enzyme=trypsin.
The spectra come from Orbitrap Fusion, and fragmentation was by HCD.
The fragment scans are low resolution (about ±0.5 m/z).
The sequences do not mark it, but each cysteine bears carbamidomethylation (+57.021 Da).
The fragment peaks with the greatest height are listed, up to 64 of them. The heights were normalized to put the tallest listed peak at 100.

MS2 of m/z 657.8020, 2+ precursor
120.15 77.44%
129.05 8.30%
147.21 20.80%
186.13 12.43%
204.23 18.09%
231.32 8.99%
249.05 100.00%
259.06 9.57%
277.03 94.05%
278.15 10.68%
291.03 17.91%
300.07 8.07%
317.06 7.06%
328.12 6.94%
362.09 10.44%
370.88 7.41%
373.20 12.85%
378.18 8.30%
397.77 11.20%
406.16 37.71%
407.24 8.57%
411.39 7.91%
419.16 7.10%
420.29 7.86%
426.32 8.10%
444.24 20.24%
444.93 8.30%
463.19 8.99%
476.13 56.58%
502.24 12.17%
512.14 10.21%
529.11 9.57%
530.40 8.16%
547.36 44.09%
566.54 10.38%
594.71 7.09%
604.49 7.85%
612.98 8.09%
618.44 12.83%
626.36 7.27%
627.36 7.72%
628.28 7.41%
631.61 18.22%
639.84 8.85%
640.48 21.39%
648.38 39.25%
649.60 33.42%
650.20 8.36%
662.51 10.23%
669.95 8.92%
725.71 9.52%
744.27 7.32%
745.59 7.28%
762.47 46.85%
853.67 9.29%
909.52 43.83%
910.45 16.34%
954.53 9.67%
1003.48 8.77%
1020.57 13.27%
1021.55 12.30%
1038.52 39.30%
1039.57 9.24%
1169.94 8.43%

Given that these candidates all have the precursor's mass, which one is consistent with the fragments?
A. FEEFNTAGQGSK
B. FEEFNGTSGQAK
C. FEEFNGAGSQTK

Best fit: A
Matches (b and y ions) = 11 for A, 7 for B and 8 for C.

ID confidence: confident, 98%
Ions assigned: y1-H2O 129.05, y1 147.21, a2 249.05, b2-H2O 259.06, b2 277.03, a3 378.18, b3 406.16, b3 iso1 407.24, y4 419.16, y5 476.13, y6 547.36, y7 648.38, b5-NH3 650.20, y8-H2O 744.27, y8 762.47, y9 909.52, y9 iso1 910.45, y10 1038.52, y10 iso1 1039.57